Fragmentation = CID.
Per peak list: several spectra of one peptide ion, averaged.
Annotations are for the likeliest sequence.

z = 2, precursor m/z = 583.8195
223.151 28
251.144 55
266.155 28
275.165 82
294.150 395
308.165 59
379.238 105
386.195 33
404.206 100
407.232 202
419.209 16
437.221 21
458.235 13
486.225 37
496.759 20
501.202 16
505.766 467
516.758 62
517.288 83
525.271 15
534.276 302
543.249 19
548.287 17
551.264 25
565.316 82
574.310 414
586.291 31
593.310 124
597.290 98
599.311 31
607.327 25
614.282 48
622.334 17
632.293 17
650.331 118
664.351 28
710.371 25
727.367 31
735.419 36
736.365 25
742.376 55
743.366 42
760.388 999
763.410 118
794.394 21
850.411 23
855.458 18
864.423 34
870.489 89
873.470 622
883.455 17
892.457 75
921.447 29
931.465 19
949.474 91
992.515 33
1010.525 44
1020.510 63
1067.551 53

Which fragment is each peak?
760.388 y7, 873.470 y8, 505.766 y9++, 574.310 y6, 294.150 b3, 534.276 y10++, 407.232 b4, 593.310 b5, 650.331 b6, 763.410 b7, 379.238 a4, 404.206 y4, 949.474 b9, 517.288 y5, 275.165 y3, 565.316 a5, 892.457 b8, 1020.510 b10, 308.165 internal-GHL, 742.376 y7-H2O, 251.144 internal-HL, 1067.551 y10, 1010.525 y9, 743.366 y7-NH3, 486.225 internal-WGLE, 735.419 a7, 386.195 y4-H2O, 992.515 y9-H2O, 266.155 a3, 223.151 internal-HL-CO, 437.221 internal-HLW, 496.759 y9-H2O++, 931.465 b9-H2O, 855.458 y8-H2O, 622.334 a6, 525.271 y10-H2O++

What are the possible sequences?
VGHLWGLEGAK (99%)